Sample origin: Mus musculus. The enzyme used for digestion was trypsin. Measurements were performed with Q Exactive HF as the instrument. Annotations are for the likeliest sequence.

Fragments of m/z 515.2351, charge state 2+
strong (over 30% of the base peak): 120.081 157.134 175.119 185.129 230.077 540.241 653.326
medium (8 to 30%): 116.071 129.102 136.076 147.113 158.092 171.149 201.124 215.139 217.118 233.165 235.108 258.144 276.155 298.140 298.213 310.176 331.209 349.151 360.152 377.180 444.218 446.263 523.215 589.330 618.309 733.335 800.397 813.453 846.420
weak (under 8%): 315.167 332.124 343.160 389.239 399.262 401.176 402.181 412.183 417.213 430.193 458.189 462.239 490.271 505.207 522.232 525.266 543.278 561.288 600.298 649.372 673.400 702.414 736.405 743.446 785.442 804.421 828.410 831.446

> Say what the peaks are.
175.119 y1; 377.180 y3; 540.241 y4; 653.326 y5; 800.397 y6; 230.077 b3; 158.092 y1-NH3; 360.152 y3-NH3; 522.232 y4-H2O; 523.215 y4-NH3; 120.081 imm F; 136.076 imm Y

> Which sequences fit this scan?
GGDFLYSDR, 0.99

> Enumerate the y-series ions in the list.
y1, y3, y4, y5 and y6.

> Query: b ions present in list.
b3.

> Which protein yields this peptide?
Copper homeostasis protein cutC homolog (Cutc, Q9D8X1), residues 85 to 93.

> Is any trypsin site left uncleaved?
The peptide contains none.